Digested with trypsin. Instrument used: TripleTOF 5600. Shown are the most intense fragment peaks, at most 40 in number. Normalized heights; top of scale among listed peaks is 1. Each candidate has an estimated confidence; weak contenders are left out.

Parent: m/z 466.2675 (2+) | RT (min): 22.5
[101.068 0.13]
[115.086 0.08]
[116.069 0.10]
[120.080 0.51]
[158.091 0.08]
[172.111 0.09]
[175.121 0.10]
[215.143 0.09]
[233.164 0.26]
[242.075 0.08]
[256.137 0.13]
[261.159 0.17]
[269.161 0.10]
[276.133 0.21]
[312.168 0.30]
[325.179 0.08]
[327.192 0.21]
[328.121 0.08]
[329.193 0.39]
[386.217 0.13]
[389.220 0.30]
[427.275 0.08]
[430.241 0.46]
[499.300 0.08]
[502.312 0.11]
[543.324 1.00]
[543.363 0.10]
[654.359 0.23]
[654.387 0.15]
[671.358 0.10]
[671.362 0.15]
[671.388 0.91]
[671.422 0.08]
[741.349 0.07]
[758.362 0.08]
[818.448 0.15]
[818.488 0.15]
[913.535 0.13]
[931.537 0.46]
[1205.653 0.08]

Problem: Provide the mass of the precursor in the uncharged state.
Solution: 930.520 Da, calculated as (m/z − 1.00728) × 2.

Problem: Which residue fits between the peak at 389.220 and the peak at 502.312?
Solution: It works out to 113.092, which fits leucine or isoleucine (L/I) (residue mass 113.084).

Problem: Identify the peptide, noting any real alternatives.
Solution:
* IFQLTPGR	0.90

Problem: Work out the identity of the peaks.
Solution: 120.080 -> F immonium; 158.091 -> y1-NH3; 175.121 -> y1; 233.164 -> a2; 261.159 -> b2; 276.133 -> internal-FQ; 312.168 -> y3-NH3; 327.192 -> y6-H2O++; 329.193 -> y3; 389.220 -> b3; 430.241 -> y4; 502.312 -> b4; 543.324 -> y5; 654.359 -> y6-NH3; 671.388 -> y6; 818.448 -> y7; 931.537 -> precursor

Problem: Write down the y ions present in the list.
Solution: y1, y3, y4, y5, y6 and y7.

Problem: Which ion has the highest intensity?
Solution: Ion: y5. m/z: 543.324. Corresponds to the last 5 residues (LTPGR), charge 1+.

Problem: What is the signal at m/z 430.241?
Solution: Peak m/z 430.241 -> y4: the last 4 residues (TPGR), charge 1+.